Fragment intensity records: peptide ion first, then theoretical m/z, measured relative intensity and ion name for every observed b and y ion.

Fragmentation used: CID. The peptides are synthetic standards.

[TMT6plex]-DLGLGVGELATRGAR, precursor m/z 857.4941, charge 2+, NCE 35
  [345.197,4] [b1]
  [458.281,1] [b2]
  [515.303,2] [b3]
  [600.346,2] [y12++]
  [628.387,4] [b4]
  [685.408,100] [b5]
  [706.409,2] [b12++]
  [744.448,5] [y7]
  [770.438,5] [b14++]
  [784.477,3] [b6]
  [841.498,3] [b7]
  [930.512,1] [y9]
  [970.541,4] [b8]
  [1083.625,1] [b9]
  [1086.601,1] [y11]
  [1369.791,4] [y14]
  [1411.811,1] [b12]
  [1539.869,2] [b14]

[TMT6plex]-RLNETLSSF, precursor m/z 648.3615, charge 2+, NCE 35
  [253.118,17] [y2]
  [340.150,4] [y3]
  [371.724,28] [b4++]
  [386.271,6] [b1]
  [422.248,35] [b5++]
  [453.234,2] [y4]
  [478.790,55] [b6++]
  [499.355,7] [b2]
  [522.306,100] [b7++]
  [554.282,3] [y5]
  [565.822,99] [b8++]
  [613.398,8] [b3]
  [742.441,15] [b4]
  [843.489,12] [b5]
  [910.452,2] [y8]
  [956.573,40] [b6]
  [1043.605,24] [b7]
  [1130.637,7] [b8]

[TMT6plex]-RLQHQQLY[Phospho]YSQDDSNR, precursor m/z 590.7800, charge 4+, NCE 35
  [289.162,2] [y2]
  [303.628,2] [y5++]
  [340.868,2] [b6+++]
  [367.657,9] [y6++]
  [376.194,14] [y3]
  [378.563,8] [b7+++]
  [382.740,4] [b4++]
  [411.173,10] [y7++]
  [446.769,3] [b5++]
  [459.573,100] [b8+++]
  [491.221,26] [y4]
  [492.704,13] [y8++]
  [510.799,6] [b6++]
  [513.927,45] [b9+++]
  [542.938,32] [b10+++]
  [567.341,15] [b7++]
  [578.569,5] [y13+++]
  [606.248,62] [y5]
  [614.219,2] [y9++]
  [623.966,75] [b12+++]
  [662.309,8] [b13+++]
  [670.761,1] [y10++]
  [688.856,67] [b8++]
  [691.319,4] [b14+++]
  [729.334,4] [b15+++]
  [734.306,21] [y6]
  [770.387,64] [b9++]
  [813.903,24] [b10++]
  [821.338,11] [y7]
  [877.932,6] [b11++]
  [984.402,5] [y8]

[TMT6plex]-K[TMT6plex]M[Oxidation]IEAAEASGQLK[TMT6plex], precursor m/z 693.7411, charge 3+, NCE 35
  [376.276,46] [y1]
  [488.799,23] [b4++]
  [489.360,54] [y2]
  [524.317,23] [b5++]
  [559.836,38] [b6++]
  [617.418,23] [y3]
  [624.357,100] [b7++]
  [659.876,100] [b8++]
  [674.440,69] [y4]
  [703.392,23] [b9++]
  [731.902,23] [b10++]
  [761.472,69] [y5]
  [795.932,62] [b11++]
  [832.509,46] [y6]
  [852.474,46] [b12++]
  [961.552,46] [y7]
  [1032.589,8] [y8]
  [1103.626,8] [y9]

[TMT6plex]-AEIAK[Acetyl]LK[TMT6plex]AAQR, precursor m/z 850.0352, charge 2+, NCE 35
  [301.207,27] [b1]
  [303.178,6] [y2]
  [374.215,10] [y3]
  [401.758,27] [y5++]
  [430.250,97] [b2]
  [445.252,21] [y4]
  [449.284,1] [b6++]
  [458.301,3] [y6++]
  [543.334,61] [b3]
  [578.872,14] [y8++]
  [614.371,46] [b4]
  [627.913,20] [b7++]
  [635.414,52] [y9++]
  [663.431,34] [b8++]
  [698.950,40] [b9++]
  [699.935,28] [y10++]
  [762.979,70] [b10++]
  [784.477,67] [b5]
  [802.510,56] [y5]
  [897.561,28] [b6]
  [915.594,60] [y6]
  [1085.699,61] [y7]
  [1156.736,100] [y8]
  [1254.819,32] [b7]
  [1269.820,62] [y9]
  [1325.856,24] [b8]
  [1396.893,14] [b9]
  [1398.863,35] [y10]
  [1524.951,36] [b10]

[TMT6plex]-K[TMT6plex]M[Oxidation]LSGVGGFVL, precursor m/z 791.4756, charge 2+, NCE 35
  [435.260,1] [y4]
  [496.304,3] [b5++]
  [545.838,11] [b6++]
  [574.349,6] [b7++]
  [587.428,4] [b1]
  [602.860,17] [b8++]
  [648.372,1] [y7]
  [676.394,82] [b9++]
  [725.928,100] [b10++]
  [734.464,6] [b2]
  [735.404,1] [y8]
  [847.548,2] [b3]
  [934.580,3] [b4]
  [991.601,1] [b5]
  [1090.669,4] [b6]
  [1147.691,1] [b7]
  [1204.712,1] [b8]
  [1351.781,2] [b9]

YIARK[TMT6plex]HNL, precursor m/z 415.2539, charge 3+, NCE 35
  [132.102,1] [y1]
  [246.145,4] [y2]
  [277.155,5] [b2]
  [348.192,3] [b3]
  [370.734,3] [y4++]
  [383.204,4] [y3]
  [431.279,4] [b5++]
  [448.785,2] [y5++]
  [484.304,100] [y6++]
  [499.809,39] [b6++]
  [540.846,18] [y7++]
  [556.830,13] [b7++]

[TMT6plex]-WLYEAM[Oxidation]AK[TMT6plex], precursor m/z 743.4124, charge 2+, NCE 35
  [376.276,36] [y1]
  [416.250,94] [b1]
  [447.313,44] [y2]
  [529.334,98] [b2]
  [594.348,22] [y3]
  [665.385,100] [y4]
  [692.397,51] [b3]
  [794.428,50] [y5]
  [821.440,91] [b4]
  [892.477,47] [b5]
  [957.491,88] [y6]
  [1039.512,18] [b6]
  [1070.575,76] [y7]
  [1110.549,21] [b7]

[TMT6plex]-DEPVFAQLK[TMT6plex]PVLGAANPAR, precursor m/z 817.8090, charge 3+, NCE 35
  [343.209,3] [y3]
  [345.197,15] [b1]
  [457.252,2] [y4]
  [474.240,23] [b2]
  [528.289,2] [y5]
  [571.292,3] [b3]
  [599.326,3] [y6]
  [656.347,14] [y7]
  [661.909,16] [y11++]
  [670.361,17] [b4]
  [718.451,10] [y12++]
  [743.937,90] [b9++]
  [769.432,12] [y8]
  [782.480,10] [y13++]
  [792.464,4] [b10++]
  [841.998,14] [b11++]
  [868.500,2] [y9]
  [888.466,10] [b6]
  [891.533,11] [y15++]
  [898.540,6] [b12++]
  [927.050,6] [b13++]
  [941.067,2] [y16++]
  [962.569,9] [b14++]
  [965.553,100] [y10]
  [989.594,64] [y17++]
  [998.088,12] [b15++]
  [1016.525,12] [b7]
  [1054.115,21] [y18++]
  [1055.109,34] [b16++]
  [1103.635,3] [b17++]
  [1129.609,9] [b8]
  [1139.154,10] [b18++]
  [1322.811,8] [y11]
  [1435.895,3] [y12]
  [1486.867,2] [b9]
  [1563.953,1] [y13]

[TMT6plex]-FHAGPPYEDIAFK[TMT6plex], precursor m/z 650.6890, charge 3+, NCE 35
  [321.682,3] [b4++]
  [370.208,5] [b5++]
  [376.276,25] [y1]
  [377.239,5] [b1]
  [418.734,2] [b6++]
  [514.298,10] [b2]
  [523.344,68] [y2]
  [557.803,1] [y7++]
  [564.787,37] [b8++]
  [585.335,8] [b3]
  [594.381,74] [y3]
  [606.329,2] [y8++]
  [622.301,100] [b9++]
  [642.356,16] [b4]
  [654.855,2] [y9++]
  [678.843,59] [b10++]
  [683.366,4] [y10++]
  [707.465,16] [y4]
  [714.361,62] [b11++]
  [718.885,4] [y11++]
  [739.409,3] [b5]
  [787.896,14] [b12++]
  [822.492,13] [y5]
  [951.535,7] [y6]
  [999.525,1] [b7]
  [1114.598,1] [y7]
  [1211.651,3] [y8]
  [1243.594,1] [b9]